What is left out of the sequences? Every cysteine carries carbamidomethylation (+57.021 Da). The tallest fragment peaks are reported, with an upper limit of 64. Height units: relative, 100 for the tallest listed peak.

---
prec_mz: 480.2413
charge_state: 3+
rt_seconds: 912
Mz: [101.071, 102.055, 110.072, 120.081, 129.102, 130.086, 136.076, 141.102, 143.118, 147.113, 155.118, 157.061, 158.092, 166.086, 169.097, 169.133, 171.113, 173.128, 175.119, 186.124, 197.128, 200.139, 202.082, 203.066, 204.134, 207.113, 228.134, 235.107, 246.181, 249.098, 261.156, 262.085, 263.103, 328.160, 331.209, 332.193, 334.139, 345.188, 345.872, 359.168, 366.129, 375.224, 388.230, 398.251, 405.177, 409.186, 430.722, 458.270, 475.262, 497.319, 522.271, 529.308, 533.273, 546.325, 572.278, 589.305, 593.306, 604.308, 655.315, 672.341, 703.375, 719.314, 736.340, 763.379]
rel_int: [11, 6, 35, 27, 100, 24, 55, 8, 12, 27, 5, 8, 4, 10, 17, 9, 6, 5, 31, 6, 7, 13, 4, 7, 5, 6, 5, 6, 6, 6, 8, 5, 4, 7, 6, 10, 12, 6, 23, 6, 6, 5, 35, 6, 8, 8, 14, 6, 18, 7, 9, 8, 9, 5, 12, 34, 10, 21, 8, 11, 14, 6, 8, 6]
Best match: AKADFAVM[Oxidation]NSGGVR (99%)
PTMs: oxidation on M8; Protein match: 5'-nucleotidase (nutA, B6EHI5); Measured neutral mass: 1437.702 Da; Order not fixed by the main ion series: A1-K2, A3-F5, G12-V13
Explained peaks: 388.230 y(4), 589.305 y(6), 175.119 y(1), 120.081 imm F, 604.308 b(6), 475.262 y(5), 703.375 b(7), 200.139 b(2), 334.139 internal-ADF, 572.278 y(6)-NH3, 672.341 y(7)-CH4SO, 533.273 b(5), 736.340 y(7), 405.177 internal-ADFA, 719.314 y(7)-NH3, 331.209 y(3), 158.092 y(1)-NH3, 202.082 internal-SGG

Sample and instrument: The sample was prepared from Aliivibrio salmonicida LFI1238. The study tests whether the fish pathogen Aliivibrio salmonicida LFI1238 can degrade and use chitin despite gene decay in its chitinolytic pathway. Proteomics was done on cultures grown on beta-chitin as the sole carbon source, split into supernatant, cell pellet and substrate-bound fractions, to detect the chitinase and lytic polysaccharide monooxygenases. The sample: strain: LFI1238; medium: minimal medium with 1% beta-chitin as sole carbon source; time: mid-exponential phase. Proteolytic enzyme: trypsin. Instrument: Q Exactive (fragmentation by HCD).